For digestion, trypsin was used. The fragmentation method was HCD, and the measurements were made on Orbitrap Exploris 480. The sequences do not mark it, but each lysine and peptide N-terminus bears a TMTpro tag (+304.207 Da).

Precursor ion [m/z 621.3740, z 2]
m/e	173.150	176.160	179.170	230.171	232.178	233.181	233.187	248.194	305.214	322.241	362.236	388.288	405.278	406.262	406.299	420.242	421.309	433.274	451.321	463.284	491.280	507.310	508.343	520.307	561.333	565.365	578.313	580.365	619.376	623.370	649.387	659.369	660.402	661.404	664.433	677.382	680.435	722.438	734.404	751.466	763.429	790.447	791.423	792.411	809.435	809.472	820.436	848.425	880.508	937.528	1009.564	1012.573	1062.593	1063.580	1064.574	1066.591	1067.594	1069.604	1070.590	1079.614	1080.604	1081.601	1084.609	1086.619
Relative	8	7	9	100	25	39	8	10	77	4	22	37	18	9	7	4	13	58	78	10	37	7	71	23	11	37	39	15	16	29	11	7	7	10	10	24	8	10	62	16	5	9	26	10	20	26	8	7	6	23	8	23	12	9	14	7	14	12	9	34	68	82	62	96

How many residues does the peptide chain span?
It contains 7 residues.

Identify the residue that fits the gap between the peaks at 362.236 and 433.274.
The separation is 71.038, consistent with alanine (A) at residue mass 71.037.

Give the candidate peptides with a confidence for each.
  GASPSSK	0.90

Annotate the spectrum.
| m/z | ion |
|---|---|
| 305.21 | tag ion |
| 362.24 | b1 |
| 405.28 | a2 |
| 433.27 | b2 |
| 451.32 | y1 |
| 520.31 | b3 |
| 722.44 | y4 |
| 763.43 | a6 |
| 791.42 | b6 |
| 809.47 | y5 |
| 880.51 | y6 |

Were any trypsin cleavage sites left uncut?
Zero missed sites.